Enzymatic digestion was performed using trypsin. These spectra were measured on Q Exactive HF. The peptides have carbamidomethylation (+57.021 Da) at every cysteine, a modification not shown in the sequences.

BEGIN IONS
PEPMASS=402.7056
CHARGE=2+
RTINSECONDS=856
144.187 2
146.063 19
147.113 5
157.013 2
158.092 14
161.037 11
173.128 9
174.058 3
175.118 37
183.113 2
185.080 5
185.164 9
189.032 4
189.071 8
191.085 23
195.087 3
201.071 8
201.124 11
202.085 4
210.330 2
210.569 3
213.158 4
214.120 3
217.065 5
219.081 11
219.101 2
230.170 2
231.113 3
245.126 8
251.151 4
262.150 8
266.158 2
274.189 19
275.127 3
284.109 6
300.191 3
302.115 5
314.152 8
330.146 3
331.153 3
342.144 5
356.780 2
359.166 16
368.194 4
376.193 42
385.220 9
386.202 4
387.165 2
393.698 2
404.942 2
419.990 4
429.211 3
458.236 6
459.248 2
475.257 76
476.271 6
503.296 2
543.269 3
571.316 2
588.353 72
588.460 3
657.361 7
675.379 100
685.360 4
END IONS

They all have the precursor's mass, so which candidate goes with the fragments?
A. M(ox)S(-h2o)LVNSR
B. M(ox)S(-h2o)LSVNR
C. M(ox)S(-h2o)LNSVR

A. Matched b and y ions by option: 10 for A, 6 for B and 7 for C.

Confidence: probable, 90%
Fragment matches:
m/z 175.118: y_1
m/z 262.150: y_2
m/z 376.193: y_3
m/z 475.257: y_4
m/z 588.353: y_5
m/z 657.361: y_6
m/z 217.065: b_2
m/z 330.146: b_3
m/z 429.211: b_4
m/z 543.269: b_5
m/z 158.092: y_1-NH3
m/z 245.126: y_2-NH3
m/z 359.166: y_3-NH3
m/z 458.236: y_4-NH3
m/z 571.316: y_5-NH3
m/z 189.071: a_2
m/z 393.698: precursor-H2O++
m/z 183.113: internal S(-h2o)L
m/z 185.164: internal LV-CO
m/z 213.158: internal LV
m/z 214.120: internal VN